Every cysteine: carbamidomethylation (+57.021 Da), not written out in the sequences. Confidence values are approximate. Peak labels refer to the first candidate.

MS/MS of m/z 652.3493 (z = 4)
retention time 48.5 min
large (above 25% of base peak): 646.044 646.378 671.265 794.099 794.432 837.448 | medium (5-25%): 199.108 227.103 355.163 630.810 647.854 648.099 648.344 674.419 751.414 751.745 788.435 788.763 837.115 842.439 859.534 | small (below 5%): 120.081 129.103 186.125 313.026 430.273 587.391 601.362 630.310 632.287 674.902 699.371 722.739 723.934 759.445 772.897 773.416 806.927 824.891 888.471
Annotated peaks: 587.391 = y5, 674.419 = y6, 859.534 = y8, 430.273 = y8^2+, 723.934 = y15^2+, 759.445 = y16^2+, 646.044 = y19^3+, 751.414 = y22^3+, 794.099 = y23^3+, 837.115 = y24^3+, 227.103 = b2, 355.163 = b3, 671.265 = b6, 630.310 = b11^2+, 824.891 = b16^2+, 199.108 = a2, 647.854 = precursor-H2O^4+, 648.099 = precursor-NH3^4+, 186.125 = GK internal, 120.081 = immonium F, 646.378 = y19^3+ 13C, 648.344 = precursor-NH3^4+ 13C, 751.745 = y22^3+ 13C, 794.432 = y23^3+ 13C, 837.448 = y24^3+ 13C
Leading candidate: PEQSNDYRVAVFGAGGVGKSSLVLR (90%)
Mods: none
Taxon: Homo sapiens
Measured neutral mass: 2605.368 Da
Order not shown by the fragments: S4-D6, Y7-V9, F12-G16, G18-K19, S21-R25

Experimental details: Species of origin: Homo sapiens. The protease used was trypsin. Fragmentation method: HCD.